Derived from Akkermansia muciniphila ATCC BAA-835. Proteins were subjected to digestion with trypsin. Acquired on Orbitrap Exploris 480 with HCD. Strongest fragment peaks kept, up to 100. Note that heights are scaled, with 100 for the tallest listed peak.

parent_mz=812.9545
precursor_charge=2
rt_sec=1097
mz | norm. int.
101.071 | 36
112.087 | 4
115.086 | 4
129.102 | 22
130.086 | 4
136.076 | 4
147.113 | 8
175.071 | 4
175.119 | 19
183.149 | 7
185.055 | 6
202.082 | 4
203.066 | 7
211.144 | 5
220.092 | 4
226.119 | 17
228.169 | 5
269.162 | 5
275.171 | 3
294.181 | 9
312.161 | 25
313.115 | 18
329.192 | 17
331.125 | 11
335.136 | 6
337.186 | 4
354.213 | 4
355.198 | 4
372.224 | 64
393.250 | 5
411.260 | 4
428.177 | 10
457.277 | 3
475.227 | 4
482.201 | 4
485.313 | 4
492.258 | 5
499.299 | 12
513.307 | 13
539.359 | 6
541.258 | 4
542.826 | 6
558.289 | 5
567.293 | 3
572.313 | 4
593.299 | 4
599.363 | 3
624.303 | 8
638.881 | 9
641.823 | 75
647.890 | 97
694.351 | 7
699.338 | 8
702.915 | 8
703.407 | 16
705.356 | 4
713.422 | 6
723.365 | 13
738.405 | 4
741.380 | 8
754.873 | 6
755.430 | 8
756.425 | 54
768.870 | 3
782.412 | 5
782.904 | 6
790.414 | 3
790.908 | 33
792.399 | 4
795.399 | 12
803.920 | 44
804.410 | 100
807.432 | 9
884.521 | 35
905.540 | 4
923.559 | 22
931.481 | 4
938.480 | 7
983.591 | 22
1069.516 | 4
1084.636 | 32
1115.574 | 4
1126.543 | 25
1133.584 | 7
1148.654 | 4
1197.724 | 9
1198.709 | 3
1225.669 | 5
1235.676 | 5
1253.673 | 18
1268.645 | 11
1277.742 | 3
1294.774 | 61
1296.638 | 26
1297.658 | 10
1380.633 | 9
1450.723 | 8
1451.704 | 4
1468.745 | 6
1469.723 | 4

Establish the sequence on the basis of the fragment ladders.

For the precursor at m/z 812.9545 in charge state 2+, the neutral mass is 1623.894 Da.

y series, read from the C-terminus, starting from water plus a proton (19.018):
y1 147.113: +128.095 = K
y2 275.171: +128.058 = Q
y3 372.224: +97.053 = P
y4 485.313: +113.089 = L/I
y(n) 756.425: +271.112 = a mass that would fit D + R
y(n) 884.521: +128.096 = K
y(n) 983.591: +99.070 = V
y(n) 1084.636: +101.045 = T
y(n) 1197.724: +113.088 = L/I
y(n) 1294.774: +97.050 = P
MH+ exceeds the last y ion by 330.13, corresponding to an unassigned stretch

b ladder (N-terminus first), start = proton (1.007):
b2 203.066: +202.059 = a mass that would fit A + M, or C + V, or D + S
b3 331.125: +128.059 = Q
b4 428.177: +97.052 = P
b5 541.258: +113.081 = L/I
b7 741.380: +200.122 = a mass that would fit L/I + S, or T + V
b(n) 1253.673: +512.293 = an unassigned stretch
Last b ion to whole peptide (MH+, less water): 353.22 = an unassigned stretch

The steps fix (202.059 Da)QPLTVK(271.112 Da)LPQK, where a mass stands for residues that they leave open. I and L are not distinguished.

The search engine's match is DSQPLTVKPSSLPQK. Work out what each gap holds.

The gap of 202.059 is DS, calculated 202.059.
The gap of 271.112 is PSS, calculated 271.117.
Its calculated mass is 1623.883 Da, and the precursor gives 1623.894.

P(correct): 99%
What each peak is: 101.071 imm(Q); 129.102 y1-18; 130.086 y1-17; 147.113 y1; 175.071 a2; 183.149 internal PL-28; 185.055 b2-18; 203.066 b2; 211.144 internal PL; 226.119 internal QP; 228.169 internal VK; 275.171 y2; 313.115 b3-18; 331.125 b3; 354.213 y3-18; 355.198 y3-17; 372.224 y3; 411.260 internal PLTV; 428.177 b4; 485.313 y4; 539.359 internal PLTVK; 541.258 b5; 542.826 y10^2; 599.363 y11^2; 624.303 b6-18; 638.881 y12-18^2; 647.890 y12^2; 702.915 y13-18^2; 703.407 y13-17^2; 723.365 b7-18; 741.380 b7; 755.430 y14^2; 756.425 y7; 884.521 y8; 983.591 y9; 1084.636 y10; 1197.724 y11; 1235.676 b12-18; 1253.673 b12; 1277.742 y12-17; 1294.774 y12